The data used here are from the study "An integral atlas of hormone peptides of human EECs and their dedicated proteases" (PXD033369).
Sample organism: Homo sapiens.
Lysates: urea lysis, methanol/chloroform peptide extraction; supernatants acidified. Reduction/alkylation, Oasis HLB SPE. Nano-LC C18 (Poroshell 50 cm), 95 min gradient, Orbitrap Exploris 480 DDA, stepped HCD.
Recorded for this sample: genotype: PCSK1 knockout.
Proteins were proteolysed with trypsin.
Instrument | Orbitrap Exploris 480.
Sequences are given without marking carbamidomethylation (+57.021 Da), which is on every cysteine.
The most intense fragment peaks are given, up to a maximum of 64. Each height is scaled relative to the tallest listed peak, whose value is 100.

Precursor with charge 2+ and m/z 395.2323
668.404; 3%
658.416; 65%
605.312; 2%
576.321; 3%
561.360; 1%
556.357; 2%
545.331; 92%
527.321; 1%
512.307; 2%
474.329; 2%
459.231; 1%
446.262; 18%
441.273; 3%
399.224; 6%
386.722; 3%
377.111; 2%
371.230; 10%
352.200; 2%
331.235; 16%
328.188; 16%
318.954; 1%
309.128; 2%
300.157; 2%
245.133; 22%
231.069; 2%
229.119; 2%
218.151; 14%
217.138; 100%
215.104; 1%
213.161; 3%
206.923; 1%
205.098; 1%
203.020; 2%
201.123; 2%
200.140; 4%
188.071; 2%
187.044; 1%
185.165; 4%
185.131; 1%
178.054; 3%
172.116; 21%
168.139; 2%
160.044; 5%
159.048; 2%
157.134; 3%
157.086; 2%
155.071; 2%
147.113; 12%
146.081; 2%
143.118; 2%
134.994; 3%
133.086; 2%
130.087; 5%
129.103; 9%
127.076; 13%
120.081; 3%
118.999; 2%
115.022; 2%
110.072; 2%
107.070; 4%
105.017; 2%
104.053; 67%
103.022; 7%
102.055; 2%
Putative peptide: MLVDLAK
Probability correct: 99%
Next best: none in contention
Modifications: none
Elemental formula: C35H64N8O10S
Precursor error: +4.3 ppm
Share of listed intensity explained: 79%
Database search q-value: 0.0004
Organism: Homo sapiens
Precursor neutral mass: 788.450 Da
Explained peaks:
ion	m/z
y1	147.113
y2	218.151
y3	331.235
y4	446.262
y5	545.331
y6	658.416
b2	245.133
b4	459.231
y1-H2O	129.103
y1-NH3	130.087
y2-H2O	200.140
y2-NH3	201.123
y5-H2O	527.321
a2	217.138
precursor-NH3++	386.722
int(LA-CO)	157.134
int(LA)	185.131
int(LV-CO)	185.165
int(LV)	213.161
int(VD)	215.104
int(DL)	229.119
int(DLA)	300.157
int(LVD)	328.188
int(VDLA)	399.224
int(LVDL)	441.273
imm(M)	104.053